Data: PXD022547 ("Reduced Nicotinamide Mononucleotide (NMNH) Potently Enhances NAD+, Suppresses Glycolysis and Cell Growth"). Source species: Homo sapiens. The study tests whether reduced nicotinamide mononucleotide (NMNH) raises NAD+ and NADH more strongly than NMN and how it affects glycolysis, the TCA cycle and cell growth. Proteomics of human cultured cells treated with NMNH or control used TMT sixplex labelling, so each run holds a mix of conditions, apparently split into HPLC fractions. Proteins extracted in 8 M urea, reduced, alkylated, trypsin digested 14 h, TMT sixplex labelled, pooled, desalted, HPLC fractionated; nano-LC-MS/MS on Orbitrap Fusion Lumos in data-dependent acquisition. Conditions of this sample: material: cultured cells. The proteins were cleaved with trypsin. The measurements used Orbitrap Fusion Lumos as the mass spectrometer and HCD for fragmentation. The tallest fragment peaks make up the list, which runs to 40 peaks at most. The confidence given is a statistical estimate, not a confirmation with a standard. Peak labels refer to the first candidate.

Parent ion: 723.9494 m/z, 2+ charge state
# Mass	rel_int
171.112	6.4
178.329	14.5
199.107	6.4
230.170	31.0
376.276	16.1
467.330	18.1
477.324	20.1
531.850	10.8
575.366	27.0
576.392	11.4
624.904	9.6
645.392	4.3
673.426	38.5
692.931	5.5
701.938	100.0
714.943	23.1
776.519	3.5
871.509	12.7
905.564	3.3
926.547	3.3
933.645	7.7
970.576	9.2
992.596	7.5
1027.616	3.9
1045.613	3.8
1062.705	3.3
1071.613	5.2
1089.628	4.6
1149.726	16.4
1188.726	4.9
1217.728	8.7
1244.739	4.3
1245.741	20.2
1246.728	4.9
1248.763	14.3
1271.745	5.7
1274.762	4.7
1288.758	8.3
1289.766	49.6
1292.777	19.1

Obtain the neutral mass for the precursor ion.
M = (m/z − 1.00728) × 2 = 1445.884 Da.

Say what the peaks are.
376.28: y1+ +K(+229.16)
477.32: y2+ +T
576.39: y3+ +V
933.65: y4+ +K(+229.16)
467.33: y4++
531.85: y5++ +E
1149.73: y6+ +S
575.37: y6++
624.90: y7++ +V
673.43: y8++ +P
199.11: b2+ +TP
871.51: b6+
970.58: b7+ +V
171.11: a2+
714.94: precursor-H2O++
230.17: whole tag

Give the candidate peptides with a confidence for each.
* TPVSEK(+229.16)VTK(+229.16) - 0.99

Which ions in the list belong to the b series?
b2, b6 and b7.